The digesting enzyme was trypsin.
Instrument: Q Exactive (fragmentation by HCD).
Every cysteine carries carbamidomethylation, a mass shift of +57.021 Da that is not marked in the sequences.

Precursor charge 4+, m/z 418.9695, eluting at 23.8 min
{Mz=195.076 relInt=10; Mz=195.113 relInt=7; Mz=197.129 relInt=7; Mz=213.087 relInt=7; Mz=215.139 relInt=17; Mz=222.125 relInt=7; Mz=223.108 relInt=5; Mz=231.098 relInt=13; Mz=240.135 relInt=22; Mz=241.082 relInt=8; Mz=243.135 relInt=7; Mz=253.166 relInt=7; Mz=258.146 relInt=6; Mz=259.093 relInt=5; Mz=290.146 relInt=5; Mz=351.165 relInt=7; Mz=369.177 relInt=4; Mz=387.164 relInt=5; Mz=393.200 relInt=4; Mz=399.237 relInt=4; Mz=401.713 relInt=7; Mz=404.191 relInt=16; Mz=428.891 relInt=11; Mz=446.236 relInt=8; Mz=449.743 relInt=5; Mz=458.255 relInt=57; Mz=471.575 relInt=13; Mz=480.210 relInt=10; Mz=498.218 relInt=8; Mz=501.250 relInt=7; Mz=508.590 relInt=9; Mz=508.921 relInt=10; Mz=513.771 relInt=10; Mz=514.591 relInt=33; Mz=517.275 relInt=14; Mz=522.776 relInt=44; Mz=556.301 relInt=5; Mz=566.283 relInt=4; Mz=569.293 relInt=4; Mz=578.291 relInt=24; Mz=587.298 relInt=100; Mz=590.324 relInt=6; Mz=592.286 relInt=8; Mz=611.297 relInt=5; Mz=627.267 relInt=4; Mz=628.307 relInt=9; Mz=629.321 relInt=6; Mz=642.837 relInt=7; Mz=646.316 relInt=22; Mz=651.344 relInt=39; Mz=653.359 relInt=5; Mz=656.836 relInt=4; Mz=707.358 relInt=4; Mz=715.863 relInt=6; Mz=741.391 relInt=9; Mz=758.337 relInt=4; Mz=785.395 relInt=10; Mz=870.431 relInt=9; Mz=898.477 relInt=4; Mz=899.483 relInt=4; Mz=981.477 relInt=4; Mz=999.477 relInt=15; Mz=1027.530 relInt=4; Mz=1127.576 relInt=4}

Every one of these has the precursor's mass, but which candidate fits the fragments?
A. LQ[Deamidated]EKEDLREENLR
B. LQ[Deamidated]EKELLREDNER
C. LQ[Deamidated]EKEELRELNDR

Option C. Matched b and y ion counts: 6 for A, 6 for B and 12 for C.

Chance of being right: 98%
Fragment assignments: y2 (290.146) | y3 (404.191) | y4 (517.275) | y5 (646.316) | y6(2+) (401.713) | y7(2+) (458.255) | y8(2+) (522.776) | y9(2+) (587.298) | y10(2+) (651.344) | y11(2+) (715.863) | b2 (243.135) | b5 (629.321) | y3-17 (387.164) | y5-18 (628.307) | y6-17 (785.395) | y6-17(2+) (393.200) | y7-17 (898.477) | y7-17(2+) (449.743) | y8-18(2+) (513.771) | y9-18(2+) (578.291) | y10-17(2+) (642.837) | y11-17(2+) (707.358) | a2 (215.139) | Q[Deamidated]E-28 internal (231.098) | EK-18 internal (240.135) | Q[Deamidated]E-18 internal (241.082) | EK internal (258.146) | Q[Deamidated]E internal (259.093) | ELR internal (399.237) | y7-17 isotope (899.483)